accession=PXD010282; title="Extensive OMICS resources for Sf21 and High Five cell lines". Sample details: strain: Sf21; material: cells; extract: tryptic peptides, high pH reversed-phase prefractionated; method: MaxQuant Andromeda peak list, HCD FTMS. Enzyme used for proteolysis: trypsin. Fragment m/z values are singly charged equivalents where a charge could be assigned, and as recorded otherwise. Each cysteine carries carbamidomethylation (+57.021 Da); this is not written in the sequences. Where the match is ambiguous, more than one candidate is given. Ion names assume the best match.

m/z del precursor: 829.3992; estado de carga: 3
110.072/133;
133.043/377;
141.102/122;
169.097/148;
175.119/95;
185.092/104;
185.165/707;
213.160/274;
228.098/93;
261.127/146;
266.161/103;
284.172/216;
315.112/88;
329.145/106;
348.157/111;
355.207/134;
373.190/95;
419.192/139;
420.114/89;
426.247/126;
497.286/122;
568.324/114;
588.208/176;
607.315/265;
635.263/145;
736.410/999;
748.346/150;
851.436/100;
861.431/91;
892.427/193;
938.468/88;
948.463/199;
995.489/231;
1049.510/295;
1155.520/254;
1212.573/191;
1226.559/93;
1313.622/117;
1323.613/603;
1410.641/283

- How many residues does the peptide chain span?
  Residue count: 25.

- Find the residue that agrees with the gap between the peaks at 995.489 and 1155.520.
  They sit 160.031 apart, and that matches cysteine (C) with carbamidomethylation (residue mass 160.031).

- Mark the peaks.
  y8 736.410 | a2 185.165 | y14 1323.613 | imm. C(cam) 133.043 | y15 1410.641 | b2 213.160 | y12 1155.520 | y11 995.489 | y2 284.172 | b8 892.427 | internal PACGSD 588.208 | internal PA 169.097 | internal LM(+15.99) 261.127 | y3 355.207 | imm. H 110.072 | y4 426.247 | internal PA-CO 141.102 | y5 497.286 | y6 568.324 | internal SLM(+15.99) 348.157 | internal SP 185.092 | y2-H2O 266.161 | y9 851.436 | b3 373.190 | y13 1226.559 | y10 938.468

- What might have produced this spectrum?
  LVCTASLM(+15.99)LASPACGSDPAAAAAHK
Assignment confidence: 99%
Alternatives: none

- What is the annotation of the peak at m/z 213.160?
  m/z: 213.160 | Ion: b2 | Description: the first 2 residues (LV), charge 1+